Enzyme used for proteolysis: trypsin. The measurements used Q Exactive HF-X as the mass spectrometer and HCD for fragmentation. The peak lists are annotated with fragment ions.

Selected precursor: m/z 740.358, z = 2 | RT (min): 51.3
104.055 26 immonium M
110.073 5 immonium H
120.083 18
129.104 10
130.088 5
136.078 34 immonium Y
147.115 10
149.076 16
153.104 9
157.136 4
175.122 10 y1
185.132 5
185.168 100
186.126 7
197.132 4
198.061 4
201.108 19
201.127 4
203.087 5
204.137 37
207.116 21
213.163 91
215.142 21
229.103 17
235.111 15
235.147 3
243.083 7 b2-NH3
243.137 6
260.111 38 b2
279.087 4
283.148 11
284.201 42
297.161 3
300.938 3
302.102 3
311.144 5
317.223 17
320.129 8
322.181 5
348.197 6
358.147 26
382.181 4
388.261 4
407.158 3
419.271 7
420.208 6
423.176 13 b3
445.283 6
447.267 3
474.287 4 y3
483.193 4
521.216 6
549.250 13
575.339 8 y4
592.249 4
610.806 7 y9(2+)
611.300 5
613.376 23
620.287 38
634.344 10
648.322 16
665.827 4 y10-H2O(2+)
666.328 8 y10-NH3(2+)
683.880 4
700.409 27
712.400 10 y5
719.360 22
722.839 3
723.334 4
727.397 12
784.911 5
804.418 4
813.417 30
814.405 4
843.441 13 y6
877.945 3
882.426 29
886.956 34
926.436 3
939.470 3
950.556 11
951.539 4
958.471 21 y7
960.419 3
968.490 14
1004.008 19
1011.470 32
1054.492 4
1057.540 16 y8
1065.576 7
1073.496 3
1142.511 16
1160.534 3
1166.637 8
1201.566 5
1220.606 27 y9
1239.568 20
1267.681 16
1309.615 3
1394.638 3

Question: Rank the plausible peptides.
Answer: MQYVDMHTWLR
Probability correct: 99%
Probably co-isolated: ELPMEYAVEMNR/2 at m/z 741.36, with 243.137: b2, 420.208: y3, 549.250: y4, 648.322: y5, 719.360: y6, 882.426: y7, 1011.470: y8, 1142.511: y9, 1239.568: y10